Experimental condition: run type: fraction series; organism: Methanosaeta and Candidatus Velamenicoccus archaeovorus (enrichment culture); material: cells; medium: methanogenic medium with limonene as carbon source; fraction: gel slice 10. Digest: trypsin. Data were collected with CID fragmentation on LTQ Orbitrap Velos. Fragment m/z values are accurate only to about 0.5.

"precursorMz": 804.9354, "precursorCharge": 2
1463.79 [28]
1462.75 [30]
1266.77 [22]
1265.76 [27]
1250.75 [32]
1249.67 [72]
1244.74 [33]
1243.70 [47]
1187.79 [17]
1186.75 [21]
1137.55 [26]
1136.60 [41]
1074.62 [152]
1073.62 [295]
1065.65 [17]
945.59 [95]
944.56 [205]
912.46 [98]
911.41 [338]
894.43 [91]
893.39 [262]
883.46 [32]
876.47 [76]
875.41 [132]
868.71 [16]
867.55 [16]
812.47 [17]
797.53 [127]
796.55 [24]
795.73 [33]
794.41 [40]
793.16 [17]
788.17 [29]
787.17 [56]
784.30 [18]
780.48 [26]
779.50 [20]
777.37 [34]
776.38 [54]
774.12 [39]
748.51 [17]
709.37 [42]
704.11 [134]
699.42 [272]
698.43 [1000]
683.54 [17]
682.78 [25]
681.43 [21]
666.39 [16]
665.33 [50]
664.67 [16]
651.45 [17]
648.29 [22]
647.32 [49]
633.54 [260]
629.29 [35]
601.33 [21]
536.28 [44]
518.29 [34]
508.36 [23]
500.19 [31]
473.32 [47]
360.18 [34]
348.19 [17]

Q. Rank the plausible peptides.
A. TTYGIEFVPGAINVK
Confidence: firm
Alternatives: nothing close

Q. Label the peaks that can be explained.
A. y7 = 698.43; b8 = 911.41; y10 = 1073.62; y7 isotope = 699.42; b8-H2O = 893.39; y9 = 944.56; y10 isotope = 1074.62; y13^2+ = 704.11; y8 = 797.53; b8 isotope = 912.46; y9 isotope = 945.59; b8-H2O isotope = 894.43; b12 = 1249.67; b6 = 665.33; b6-H2O = 647.32; y4 = 473.32; y12 = 1243.70; b5 = 536.28; b11 = 1136.60; b7-H2O = 794.41; y3 = 360.18; b5-H2O = 518.29; y12 isotope = 1244.74; a8 = 883.46; b12 isotope = 1250.75; b14 = 1462.75; b14 isotope = 1463.79; y8-NH3 = 780.48; b11 isotope = 1137.55; a5 = 508.36; y6 = 601.33; y7-NH3 = 681.43; y11 = 1186.75; b7 = 812.47; b3-H2O = 348.19; y11 isotope = 1187.79; b6 isotope = 666.39

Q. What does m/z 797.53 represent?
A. You are looking at y8 at m/z 797.53, which corresponds to the last 8 residues (VPGAINVK), charge 1+.

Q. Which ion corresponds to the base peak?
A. Assignment for m/z 698.43: y7, i.e. the last 7 residues (PGAINVK), charge 1+.

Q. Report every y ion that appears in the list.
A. y3, y4, y6, y7, y8, y9, y10, y11, y12 and y13.